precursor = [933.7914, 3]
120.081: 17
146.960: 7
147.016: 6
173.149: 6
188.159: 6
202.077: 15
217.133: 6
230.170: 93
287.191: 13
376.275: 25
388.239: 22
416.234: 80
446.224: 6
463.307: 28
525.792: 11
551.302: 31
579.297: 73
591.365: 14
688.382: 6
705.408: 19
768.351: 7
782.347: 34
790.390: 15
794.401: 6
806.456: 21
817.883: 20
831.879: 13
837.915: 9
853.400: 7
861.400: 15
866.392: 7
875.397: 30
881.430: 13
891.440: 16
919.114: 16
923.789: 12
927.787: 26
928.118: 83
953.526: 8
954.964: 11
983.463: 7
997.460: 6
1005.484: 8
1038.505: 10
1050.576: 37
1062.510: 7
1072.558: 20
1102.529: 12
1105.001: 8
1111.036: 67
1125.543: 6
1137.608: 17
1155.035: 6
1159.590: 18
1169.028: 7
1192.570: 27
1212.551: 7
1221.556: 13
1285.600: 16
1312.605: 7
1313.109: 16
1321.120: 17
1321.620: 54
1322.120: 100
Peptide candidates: unidentified
Precursor neutral mass: 2798.352 Da

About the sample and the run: The sample originates from Chryseobacterium sp. P567. Recorded for this sample: strain: WX1; material: cells; time: 24 h; medium: doxycycline degradation medium. The protein sample was treated with trypsin for digestion. Run on Orbitrap Exploris 480, fragmented with HCD.